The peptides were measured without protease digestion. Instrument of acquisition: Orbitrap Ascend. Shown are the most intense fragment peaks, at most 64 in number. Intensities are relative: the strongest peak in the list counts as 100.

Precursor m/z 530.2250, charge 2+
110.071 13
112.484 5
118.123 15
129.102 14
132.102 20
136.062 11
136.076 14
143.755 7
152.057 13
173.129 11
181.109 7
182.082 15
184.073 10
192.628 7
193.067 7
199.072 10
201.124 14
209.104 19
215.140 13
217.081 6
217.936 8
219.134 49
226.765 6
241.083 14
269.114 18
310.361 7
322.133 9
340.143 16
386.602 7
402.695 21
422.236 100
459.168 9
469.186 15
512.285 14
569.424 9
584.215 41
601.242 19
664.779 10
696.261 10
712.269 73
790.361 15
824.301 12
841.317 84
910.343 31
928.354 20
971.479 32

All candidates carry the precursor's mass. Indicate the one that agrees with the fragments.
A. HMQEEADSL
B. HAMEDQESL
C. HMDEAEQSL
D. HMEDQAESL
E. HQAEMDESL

Option B, HAMEDQESL. b and y ions that find a matching peak: 4 for A, 9 for B, 5 for C, 5 for D and 5 for E.

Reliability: almost certain
Marked peaks: 110.071 (imm H) | 132.102 (y1) | 181.109 (a2) | 199.072 (int ES-H2O) | 201.124 (y2-H2O) | 209.104 (b2) | 217.081 (int ES) | 219.134 (y2) | 322.133 (b3-H2O) | 340.143 (b3) | 469.186 (b4) | 584.215 (b5) | 712.269 (b6) | 841.317 (b7) | 910.343 (b8-H2O) | 928.354 (b8)